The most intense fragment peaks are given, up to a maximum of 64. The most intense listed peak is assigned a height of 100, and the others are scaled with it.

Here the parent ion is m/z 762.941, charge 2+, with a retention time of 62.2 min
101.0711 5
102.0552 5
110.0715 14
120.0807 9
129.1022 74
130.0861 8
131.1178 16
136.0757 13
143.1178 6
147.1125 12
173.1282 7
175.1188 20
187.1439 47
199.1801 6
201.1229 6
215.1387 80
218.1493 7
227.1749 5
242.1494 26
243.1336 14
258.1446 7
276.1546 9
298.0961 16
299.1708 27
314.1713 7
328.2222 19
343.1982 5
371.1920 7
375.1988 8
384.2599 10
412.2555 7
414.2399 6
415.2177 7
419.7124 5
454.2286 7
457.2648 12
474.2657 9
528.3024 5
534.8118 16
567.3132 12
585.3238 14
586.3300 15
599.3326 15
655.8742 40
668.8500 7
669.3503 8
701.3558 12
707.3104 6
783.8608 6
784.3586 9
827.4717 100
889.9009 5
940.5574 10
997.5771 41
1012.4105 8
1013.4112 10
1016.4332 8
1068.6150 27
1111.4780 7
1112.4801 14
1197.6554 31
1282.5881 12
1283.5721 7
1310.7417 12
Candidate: TLIEAGLPQKVAER 99%
Formula: C67H117N19O21 | Monoisotopic mass: 1523.8671 Da | Intensity explained: 60% | Source protein: Heterogeneous nuclear ribonucleoprotein R (HNRNPR, O43390) | Species: Homo sapiens | Neutral mass: 1523.867 Da
Explained peaks: 101.07 [immonium Q]; 102.06 [immonium E]; 175.12 [y1]; 187.14 [a2]; 199.18 [internal LI-CO]; 215.14 [b2]; 227.17 [internal LI]; 242.15 [internal AGL]; 243.13 [internal IE]; 314.17 [internal IEA]; 328.22 [b3]; 371.19 [internal IEAG]; 375.20 [y3]; 414.24 [y7^2]; 457.26 [b4]; 474.27 [y4]; 528.30 [b5]; 534.81 [y10^2]; 567.31 [b6-H2O]; 585.32 [b6]; 599.33 [y11^2]; 655.87 [y12^2]; 827.47 [y7]; 940.56 [y8]; 997.58 [y9]; 1068.62 [y10]; 1197.66 [y11]; 1310.74 [y12]

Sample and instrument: The sample is from Homo sapiens. Experimental condition: method: strong cation exchange fractionation; extract: strong cation exchange peptide fraction; fraction: SCX fraction 5. enzyme=trypsin. The method of fragmentation was HCD.